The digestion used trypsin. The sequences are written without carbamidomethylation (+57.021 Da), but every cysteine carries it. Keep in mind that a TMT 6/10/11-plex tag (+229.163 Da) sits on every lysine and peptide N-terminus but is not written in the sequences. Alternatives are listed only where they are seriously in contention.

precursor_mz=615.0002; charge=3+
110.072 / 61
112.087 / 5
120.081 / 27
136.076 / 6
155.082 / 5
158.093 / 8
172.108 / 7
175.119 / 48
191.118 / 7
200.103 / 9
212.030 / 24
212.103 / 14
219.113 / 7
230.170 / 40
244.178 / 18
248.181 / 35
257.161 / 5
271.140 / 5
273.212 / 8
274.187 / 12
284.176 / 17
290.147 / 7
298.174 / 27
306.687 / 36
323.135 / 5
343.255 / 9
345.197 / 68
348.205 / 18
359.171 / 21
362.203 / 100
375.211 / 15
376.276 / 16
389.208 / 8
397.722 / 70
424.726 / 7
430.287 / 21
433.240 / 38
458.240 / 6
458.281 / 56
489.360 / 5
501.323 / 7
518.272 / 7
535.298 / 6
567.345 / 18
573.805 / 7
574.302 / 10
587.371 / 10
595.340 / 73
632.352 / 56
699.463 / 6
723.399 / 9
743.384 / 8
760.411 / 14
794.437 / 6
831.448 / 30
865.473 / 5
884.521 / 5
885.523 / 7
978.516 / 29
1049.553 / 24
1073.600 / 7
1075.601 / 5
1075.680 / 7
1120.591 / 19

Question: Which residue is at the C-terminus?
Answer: Arginine (R)

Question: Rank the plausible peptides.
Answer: DIHQAAFAQPNFVR - confident

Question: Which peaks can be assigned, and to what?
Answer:
imm. H 110.07
imm. R-NH3 112.09
imm. F 120.08
y1-NH3 158.09
internal QA-CO 172.11
y1 175.12
internal AF-CO 191.12
internal QA 200.10
internal PN 212.10
internal AF 219.11
whole tag 230.17
y2-NH3 257.16
internal QAA 271.14
y2 274.19
b3(2+) 298.17
b1 345.20
internal PNF 359.17
b4(2+) 362.20
b5-NH3(2+) 389.21
b5(2+) 397.72
b6-NH3(2+) 424.73
a2 430.29
b6(2+) 433.24
internal PNFV 458.24
b2 458.28
y4-NH3 518.27
y4 535.30
a3 567.35
b3 595.34
y5 632.35
b4 723.40
y6-NH3 743.38
y6 760.41
b5 794.44
y7 831.45
b6 865.47
y8 978.52
y9 1049.55
y10 1120.59